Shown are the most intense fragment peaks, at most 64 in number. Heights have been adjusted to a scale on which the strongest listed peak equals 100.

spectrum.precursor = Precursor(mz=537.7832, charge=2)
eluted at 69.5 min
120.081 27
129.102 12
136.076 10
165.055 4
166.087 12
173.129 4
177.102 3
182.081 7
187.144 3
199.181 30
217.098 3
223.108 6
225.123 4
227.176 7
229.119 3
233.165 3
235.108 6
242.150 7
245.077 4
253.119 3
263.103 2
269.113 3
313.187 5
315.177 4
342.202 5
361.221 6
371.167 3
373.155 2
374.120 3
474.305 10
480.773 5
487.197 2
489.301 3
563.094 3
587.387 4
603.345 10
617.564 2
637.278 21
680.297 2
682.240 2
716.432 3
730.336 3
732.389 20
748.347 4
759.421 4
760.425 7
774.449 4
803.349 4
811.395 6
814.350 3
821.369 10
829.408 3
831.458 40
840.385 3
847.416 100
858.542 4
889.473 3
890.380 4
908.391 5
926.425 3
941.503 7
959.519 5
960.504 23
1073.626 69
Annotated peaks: {"242.150": "y2-H2O", "487.197": "b4", "489.301": "y4", "774.449": "y6", "889.473": "y7", "926.425": "b8-NH3", "960.504": "y8"}
Rank 1: NADWVTKQL
Confidence: 90%
Modified residues: none | Calculated mass: 1073.5506 Da | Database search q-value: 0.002 | Species: Homo sapiens
Probable co-eluting peptide: LLDEEISRV/2 at m/z 537.30, with b2 227.176, b3 342.202, y3 361.221, y4 474.305, y5 603.345, y6 732.389, y7 847.416

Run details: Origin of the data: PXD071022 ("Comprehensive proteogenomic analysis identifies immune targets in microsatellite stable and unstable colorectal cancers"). Taxonomy: Homo sapiens. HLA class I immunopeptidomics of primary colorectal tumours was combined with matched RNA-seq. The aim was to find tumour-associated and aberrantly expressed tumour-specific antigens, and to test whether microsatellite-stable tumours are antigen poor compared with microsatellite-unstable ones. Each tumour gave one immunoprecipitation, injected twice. Experimental condition: material: primary tumor tissue (colon); clinical group: colorectal adenocarcinoma; extract: HLA class I peptides (W6/32 immunoprecipitation). The analysis was done without digesting the sample with a protease. Mass spectrometer used: Orbitrap Ascend.